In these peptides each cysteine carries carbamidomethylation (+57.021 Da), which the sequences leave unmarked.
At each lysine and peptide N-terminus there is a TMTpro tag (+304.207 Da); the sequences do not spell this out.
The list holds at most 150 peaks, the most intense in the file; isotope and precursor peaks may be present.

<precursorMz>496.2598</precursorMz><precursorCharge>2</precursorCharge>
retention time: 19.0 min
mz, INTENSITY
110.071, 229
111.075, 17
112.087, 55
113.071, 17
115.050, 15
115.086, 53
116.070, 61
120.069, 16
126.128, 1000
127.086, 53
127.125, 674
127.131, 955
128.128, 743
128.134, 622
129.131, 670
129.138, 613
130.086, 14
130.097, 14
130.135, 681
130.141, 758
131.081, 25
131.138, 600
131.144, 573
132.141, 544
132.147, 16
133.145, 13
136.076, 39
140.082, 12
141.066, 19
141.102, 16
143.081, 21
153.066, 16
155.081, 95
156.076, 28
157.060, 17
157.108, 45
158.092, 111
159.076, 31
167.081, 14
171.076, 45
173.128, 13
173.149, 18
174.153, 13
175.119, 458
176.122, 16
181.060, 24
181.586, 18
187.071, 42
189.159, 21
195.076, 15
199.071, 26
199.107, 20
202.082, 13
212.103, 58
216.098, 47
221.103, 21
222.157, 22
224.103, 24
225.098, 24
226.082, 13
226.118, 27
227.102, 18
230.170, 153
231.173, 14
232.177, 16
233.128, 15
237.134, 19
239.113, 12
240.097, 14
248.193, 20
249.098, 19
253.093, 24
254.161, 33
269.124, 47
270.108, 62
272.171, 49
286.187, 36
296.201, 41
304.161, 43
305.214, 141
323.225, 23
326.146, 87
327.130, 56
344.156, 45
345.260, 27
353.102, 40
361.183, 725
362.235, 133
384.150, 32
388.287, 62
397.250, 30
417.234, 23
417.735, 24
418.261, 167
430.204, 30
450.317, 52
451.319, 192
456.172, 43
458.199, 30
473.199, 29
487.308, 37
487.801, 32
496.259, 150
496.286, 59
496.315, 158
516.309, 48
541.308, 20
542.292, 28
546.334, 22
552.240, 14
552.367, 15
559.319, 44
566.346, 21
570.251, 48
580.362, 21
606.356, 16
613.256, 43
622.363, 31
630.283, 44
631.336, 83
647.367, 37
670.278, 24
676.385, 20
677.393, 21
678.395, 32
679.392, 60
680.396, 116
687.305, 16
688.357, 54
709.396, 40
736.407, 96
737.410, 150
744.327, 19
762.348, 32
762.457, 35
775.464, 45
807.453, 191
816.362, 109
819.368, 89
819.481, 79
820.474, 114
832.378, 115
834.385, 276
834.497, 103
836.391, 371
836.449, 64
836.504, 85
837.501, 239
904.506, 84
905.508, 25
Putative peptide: GPGDGER (95%)
PTMs: only the fixed ones | Monoisotopic mass: 990.5055 Da | Precursor mass error: -0.5 ppm | Intensity explained: 65% | Protein: Pre-mRNA-processing factor 40 homolog A (Prpf40a, Q9R1C7) | Location: 25-31 | Observed mass: 990.505 Da | Order not shown by the fragments: P2-G3
Identified fragments:
| m/z | ion |
|---|---|
| 175.119 | y1 |
| 304.161 | y2 |
| 361.183 | y3 |
| 630.283 | y6 |
| 362.235 | b1 |
| 516.309 | b3 |
| 631.336 | b4 |
| 688.357 | b5 |
| 157.108 | y1-H2O |
| 158.092 | y1-NH3 |
| 344.156 | y3-NH3 |
| 458.199 | y4-H2O |
| 613.256 | y6-NH3 |
| 496.259 | parent²⁺ |
| 270.108 | int. PGD |
| 327.130 | int. PGDG |
| 456.172 | int. PGDGE |
| 112.087 | R-NH3 immonium |
| 305.214 | tag ion |
| 126.128 | reporter ion |
| 127.125 | reporter ion |
| 127.131 | reporter ion |
| 128.128 | reporter ion |
| 128.134 | reporter ion |
| 129.131 | reporter ion |
| 129.138 | reporter ion |
| 130.135 | reporter ion |
| 130.141 | reporter ion |
| 131.138 | reporter ion |
| 131.144 | reporter ion |
| 132.141 | reporter ion |
| 132.147 | reporter ion |
| 133.145 | reporter ion |
| 176.122 | y1 iso1 |

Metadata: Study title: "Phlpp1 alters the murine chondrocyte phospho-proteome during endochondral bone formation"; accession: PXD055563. The sample was sourced from Mus musculus. Experimental condition: material: chondrocytes; extract: total protein (unenriched); fraction: 09. Proteins were digested with trypsin. Data acquired on Orbitrap Fusion Lumos.